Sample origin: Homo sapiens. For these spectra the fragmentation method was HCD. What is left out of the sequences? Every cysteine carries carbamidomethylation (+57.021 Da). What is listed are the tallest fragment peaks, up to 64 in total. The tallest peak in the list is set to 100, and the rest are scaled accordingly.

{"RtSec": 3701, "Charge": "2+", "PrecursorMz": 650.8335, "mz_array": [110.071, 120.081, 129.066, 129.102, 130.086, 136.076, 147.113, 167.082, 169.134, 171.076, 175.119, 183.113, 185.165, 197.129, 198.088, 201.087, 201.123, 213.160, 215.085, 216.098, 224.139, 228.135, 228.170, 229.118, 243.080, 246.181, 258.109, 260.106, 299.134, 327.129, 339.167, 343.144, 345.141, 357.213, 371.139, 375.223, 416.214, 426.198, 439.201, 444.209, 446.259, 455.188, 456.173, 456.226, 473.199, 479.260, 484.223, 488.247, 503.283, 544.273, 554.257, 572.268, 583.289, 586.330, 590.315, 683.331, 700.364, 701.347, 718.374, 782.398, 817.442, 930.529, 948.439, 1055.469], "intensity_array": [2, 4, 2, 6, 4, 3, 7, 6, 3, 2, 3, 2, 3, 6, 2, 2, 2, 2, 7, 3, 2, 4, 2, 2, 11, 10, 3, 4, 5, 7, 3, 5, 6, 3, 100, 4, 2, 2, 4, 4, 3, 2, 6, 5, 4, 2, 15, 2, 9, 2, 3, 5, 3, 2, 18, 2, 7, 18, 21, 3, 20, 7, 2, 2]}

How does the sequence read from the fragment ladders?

The precursor's neutral mass is 1299.652 Da, given m/z 650.8335 and charge 2+.

y ladder, read from the C-terminal end, beginning with water plus a proton (19.018):
y1 147.113: +128.095 = K
y2 246.181: +99.068 = V
y3 375.223: +129.042 = E
y4 446.259: +71.036 = A
y5 503.283: +57.024 = G
y6 590.315: +87.032 = S
y7 718.374: +128.059 = Q
y8 817.442: +99.068 = V
y9 930.529: +113.087 = L/I
MH+ exceeds the last y ion by 370.13, corresponding to a gap (residues unknown)

b series, N-terminal end first, starting from the mass of a proton (1.007):
b(n) 243.080: +242.073 = a gap (residues unknown)
b(n) 371.139: +128.059 = Q
b(n) 484.223: +113.084 = L/I
b(n) 583.289: +99.066 = V

Combined: (242.073 Da)QLVQSGAEVK. These steps give only the mass of each gap. Read L as L or I.

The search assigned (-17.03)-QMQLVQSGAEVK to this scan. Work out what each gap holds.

The gap of 242.073 is (-17.03)-QM, calculated 242.073.
Total: 1299.649 Da calculated, 1299.652 Da from the precursor.

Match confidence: 99%
Interpreted peaks: 371.139 b3 | 718.374 y7 | 817.442 y8 | 701.347 y7-NH3 | 590.315 y6 | 484.223 b4 | 243.080 b2 | 246.181 y2 | 503.283 y5 | 215.085 a2 | 700.364 y7-H2O | 147.113 y1 | 930.529 y9 | 345.141 int(SGAE) | 129.102 y1-H2O | 343.144 a3 | 456.226 a4 | 130.086 y1-NH3 | 260.106 int(MQ) | 375.223 y3 | 228.135 int(VQ) | 185.165 int(LV-CO) | 216.098 int(QS) | 258.109 int(GAE) | 583.289 b5 | 357.213 y3-H2O | 446.259 y4 | 129.066 int(GA) | 198.088 int(QS-H2O) | 201.123 int(EV-CO) | 201.087 int(AE) | 213.160 int(LV) | 229.118 int(EV) | 228.170 y2-H2O